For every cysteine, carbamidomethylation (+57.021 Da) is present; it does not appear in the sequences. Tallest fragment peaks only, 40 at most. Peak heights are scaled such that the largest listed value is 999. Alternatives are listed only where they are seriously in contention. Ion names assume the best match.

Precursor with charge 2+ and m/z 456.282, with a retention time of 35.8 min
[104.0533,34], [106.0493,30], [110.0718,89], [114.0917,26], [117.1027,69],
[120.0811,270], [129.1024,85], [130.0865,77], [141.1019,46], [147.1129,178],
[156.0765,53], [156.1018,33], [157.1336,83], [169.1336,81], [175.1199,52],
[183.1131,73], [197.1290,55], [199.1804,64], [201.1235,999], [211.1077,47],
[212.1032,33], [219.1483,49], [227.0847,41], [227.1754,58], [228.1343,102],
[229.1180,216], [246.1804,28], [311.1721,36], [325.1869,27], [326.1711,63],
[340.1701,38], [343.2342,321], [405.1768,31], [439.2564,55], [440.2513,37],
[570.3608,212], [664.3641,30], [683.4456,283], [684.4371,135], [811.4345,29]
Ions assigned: a2 201.1235; y3 343.2342; y6 683.4456; b2 229.1180; y5 570.3608; y1 147.1129; int(LN) 228.1343; y1-H2O 129.1024; int(PV-CO) 169.1336; y1-NH3 130.0865; int(LI-CO) 199.1804; int(LI) 227.1754; int(PV) 197.1290; b2-H2O 211.1077; y4-NH3 440.2513; int(NPV) 311.1721; int(NP) 212.1032; y2 246.1804; int(LNP) 325.1869
Peptide: DLILNPVK
Estimated confidence: 0.95
Modified residues: none; Backbone bonds with an ion: 5 of 7; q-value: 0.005; Observed mass: 910.549 Da; Order taken from the database: D1-L2, L4-N5

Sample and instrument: Protein cleavage by trypsin. The instrument was Q Exactive HF, and the fragmentation method was HCD.